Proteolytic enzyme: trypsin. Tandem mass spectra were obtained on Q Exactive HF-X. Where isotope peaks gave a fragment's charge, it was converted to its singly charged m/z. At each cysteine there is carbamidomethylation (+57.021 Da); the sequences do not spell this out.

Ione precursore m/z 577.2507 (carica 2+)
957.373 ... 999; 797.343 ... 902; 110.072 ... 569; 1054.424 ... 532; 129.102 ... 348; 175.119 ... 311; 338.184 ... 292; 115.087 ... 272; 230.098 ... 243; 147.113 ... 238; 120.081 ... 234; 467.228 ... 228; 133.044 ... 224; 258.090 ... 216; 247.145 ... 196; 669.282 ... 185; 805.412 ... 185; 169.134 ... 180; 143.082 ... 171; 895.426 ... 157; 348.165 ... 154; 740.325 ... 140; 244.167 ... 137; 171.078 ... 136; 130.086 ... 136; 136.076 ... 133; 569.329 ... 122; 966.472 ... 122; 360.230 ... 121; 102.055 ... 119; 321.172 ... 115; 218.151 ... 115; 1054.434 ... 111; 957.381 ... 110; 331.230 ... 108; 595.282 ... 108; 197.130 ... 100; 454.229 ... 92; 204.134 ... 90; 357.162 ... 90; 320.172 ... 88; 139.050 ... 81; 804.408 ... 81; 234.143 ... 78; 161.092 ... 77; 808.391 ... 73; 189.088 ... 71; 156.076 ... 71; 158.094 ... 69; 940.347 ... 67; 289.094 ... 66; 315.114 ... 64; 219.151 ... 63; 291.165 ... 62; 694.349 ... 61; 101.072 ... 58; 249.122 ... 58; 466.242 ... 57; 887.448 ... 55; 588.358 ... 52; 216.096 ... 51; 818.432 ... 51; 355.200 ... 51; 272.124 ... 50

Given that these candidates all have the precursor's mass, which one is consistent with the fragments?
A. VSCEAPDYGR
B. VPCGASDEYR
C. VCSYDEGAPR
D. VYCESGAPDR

Choice B (VPCGASDEYR). Matched b and y ions per candidate: 2 for A, 10 for B, 2 for C and 2 for D.

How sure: 0.99
Fragment assignments:
m/z 175.12: y1 +R
m/z 338.18: y2 +Y
m/z 467.23: y3 +E
m/z 669.28: y5 +SD
m/z 740.33: y6 +A
m/z 797.34: y7 +G
m/z 957.37: y8 +C
m/z 1054.42: y9 +P
m/z 197.13: b2 +VP
m/z 357.16: b3 +C
m/z 158.09: y1-NH3
m/z 320.17: y2-H2O
m/z 940.35: y8-NH3
m/z 169.13: a2
m/z 315.11: PCG internal
m/z 102.06: E immonium
m/z 133.04: C(cam) immonium
m/z 136.08: Y immonium